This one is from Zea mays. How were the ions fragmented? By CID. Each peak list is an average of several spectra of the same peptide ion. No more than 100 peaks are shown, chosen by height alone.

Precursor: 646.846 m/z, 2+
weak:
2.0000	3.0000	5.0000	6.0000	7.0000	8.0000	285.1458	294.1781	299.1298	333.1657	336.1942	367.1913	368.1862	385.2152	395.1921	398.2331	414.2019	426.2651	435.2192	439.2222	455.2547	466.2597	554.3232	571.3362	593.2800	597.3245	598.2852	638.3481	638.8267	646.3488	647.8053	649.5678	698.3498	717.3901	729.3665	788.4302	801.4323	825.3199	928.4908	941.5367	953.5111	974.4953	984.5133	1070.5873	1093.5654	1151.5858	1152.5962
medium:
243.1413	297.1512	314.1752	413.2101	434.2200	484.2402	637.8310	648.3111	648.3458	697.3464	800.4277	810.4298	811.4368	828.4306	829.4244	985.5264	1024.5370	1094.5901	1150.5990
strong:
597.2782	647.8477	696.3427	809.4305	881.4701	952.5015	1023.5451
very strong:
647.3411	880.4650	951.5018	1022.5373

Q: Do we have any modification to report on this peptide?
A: Negative.

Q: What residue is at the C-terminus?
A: Lysine (K).

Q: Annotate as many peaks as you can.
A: 333.1657 [y_3], 434.2200 [y_4], 597.2782 [y_5], 696.3427 [y_6], 809.4305 [y_7], 880.4650 [y_8], 951.5018 [y_9], 1022.5373 [y_10], 1093.5654 [y_11], 1150.5990 [y_12], 413.2101 [b_6], 484.2402 [b_7], 597.3245 [b_8], 395.1921 [b_6-H2O], 385.2152 [a_6], 637.8310 [p-H2O^2+], 435.2192 [y_4 13C], 598.2852 [y_5 13C], 697.3464 [y_6 13C], 698.3498 [y_6 13C2], 810.4298 [y_7 13C], 811.4368 [y_7 13C2], 881.4701 [y_8 13C], 952.5015 [y_9 13C], 953.5111 [y_9 13C2], 1023.5451 [y_10 13C], 1024.5370 [y_10 13C2], 1151.5858 [y_12 13C], 1152.5962 [y_12 13C2]

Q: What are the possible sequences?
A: AAGAAAAIVYTDAK 0.99

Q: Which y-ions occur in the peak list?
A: y3, y4, y5, y6, y7, y8, y9, y10, y11 and y12.

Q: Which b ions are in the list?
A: b6, b7 and b8.

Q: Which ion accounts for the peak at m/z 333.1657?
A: m/z 333.1657 is due to y_3, that is, the last 3 residues (DAK), charge 1+.